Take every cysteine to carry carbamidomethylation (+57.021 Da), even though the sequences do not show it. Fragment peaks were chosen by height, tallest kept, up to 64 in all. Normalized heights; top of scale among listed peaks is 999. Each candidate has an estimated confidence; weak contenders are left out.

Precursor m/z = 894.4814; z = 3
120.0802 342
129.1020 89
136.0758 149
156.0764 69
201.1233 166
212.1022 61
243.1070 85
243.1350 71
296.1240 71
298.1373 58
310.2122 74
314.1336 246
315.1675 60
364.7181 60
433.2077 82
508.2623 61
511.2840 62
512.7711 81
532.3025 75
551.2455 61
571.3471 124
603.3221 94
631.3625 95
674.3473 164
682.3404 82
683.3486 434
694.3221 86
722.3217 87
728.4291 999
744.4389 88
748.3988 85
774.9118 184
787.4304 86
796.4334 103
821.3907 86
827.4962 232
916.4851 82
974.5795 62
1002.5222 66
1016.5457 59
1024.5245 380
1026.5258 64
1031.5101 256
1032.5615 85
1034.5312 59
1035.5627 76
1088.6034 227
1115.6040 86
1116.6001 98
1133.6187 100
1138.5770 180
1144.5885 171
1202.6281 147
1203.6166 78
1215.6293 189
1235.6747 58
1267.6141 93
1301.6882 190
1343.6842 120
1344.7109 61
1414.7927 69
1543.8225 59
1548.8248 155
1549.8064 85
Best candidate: SLLSAVNSVYVPTDFGGFVPVSQVAK
Posterior probability: 90%
Monoisotopic mass: 2680.4112 Da
Precursor error: +4.2 ppm
Bonds covered: 10 of 25
Measured neutral mass: 2680.422 Da
Order taken from the database: S1-L2, L3-V6, N7-Y10, P12-D14, P20-V21, S22-K26
Fragment annotation:
120.08: immonium F
129.10: y1-H2O
136.08: immonium Y
201.12: b2
296.12: int. PTD-H2O
314.13: int. PTD
315.17: int. VSQ
364.72: y7^2
511.28: int. PVSQV
532.30: y5
571.35: b6
728.43: y7
774.91: y15^2
827.50: y8
974.58: y9
1016.55: b10-H2O
1034.53: b10
1088.60: y11
1115.60: b11-H2O
1116.60: b11-NH3
1133.62: b11
1235.67: y12
1548.82: y15
Likely also present: LRDFVLGGATDGVLENPMLPVLMSH/3 at m/z 894.47, with y1 156.08, y2 243.11, y6 683.35, b6 744.44, y7 796.43, y9 1024.52, y10 1138.58, y11 1267.61, b13 1301.69

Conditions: enzyme=trypsin. Data were collected with HCD fragmentation on Orbitrap Exploris 480.